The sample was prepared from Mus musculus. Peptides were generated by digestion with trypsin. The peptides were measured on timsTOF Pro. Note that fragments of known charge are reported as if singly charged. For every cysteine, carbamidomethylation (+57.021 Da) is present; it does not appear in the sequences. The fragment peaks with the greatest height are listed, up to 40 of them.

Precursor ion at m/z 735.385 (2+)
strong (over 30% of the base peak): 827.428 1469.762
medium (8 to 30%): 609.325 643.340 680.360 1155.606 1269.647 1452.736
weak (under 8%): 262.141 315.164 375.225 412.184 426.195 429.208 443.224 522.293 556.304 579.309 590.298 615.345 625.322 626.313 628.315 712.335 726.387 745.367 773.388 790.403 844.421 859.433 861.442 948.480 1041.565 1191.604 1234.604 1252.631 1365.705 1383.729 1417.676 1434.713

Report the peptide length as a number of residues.
12 residues long.

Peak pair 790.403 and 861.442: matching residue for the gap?
Gap of 71.039 observed, consistent with residue mass 71.037 for alanine (A).

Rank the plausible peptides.
1. SLNNK(+86.04)FASFIDK [0.90]

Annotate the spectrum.
262.141 y2+; 315.164 b3+; 375.225 y3+; 412.184 b4-NH3+; 429.208 b4+; 443.224 internal NNK(+86.04); 522.293 y4+; 556.304 internal LNNK(+86.04); 609.325 y5+; 615.345 a5+; 625.322 b5-H2O+; 626.313 b5-NH3+; 643.340 b5+; 680.360 y6+; 726.387 precursor-H2O++; 773.388 b6-NH3+; 790.403 b6+; 827.428 y7+; 844.421 b7-NH3+; 861.442 b7+; 948.480 b8+; 1041.565 y8+; 1155.606 y9+; 1191.604 b10-NH3+; 1252.631 y10-NH3+; 1269.647 y10+; 1365.705 y11-NH3+; 1469.762 precursor+

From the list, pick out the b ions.
b3, b4, b5, b6, b7 and b8.

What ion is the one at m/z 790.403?
m/z 790.403 is labelled b6+, which refers to the first 6 residues (SLNNKF), charge 1+.

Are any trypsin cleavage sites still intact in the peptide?
No missed cleavages.

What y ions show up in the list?
y2, y3, y4, y5, y6, y7, y8, y9 and y10.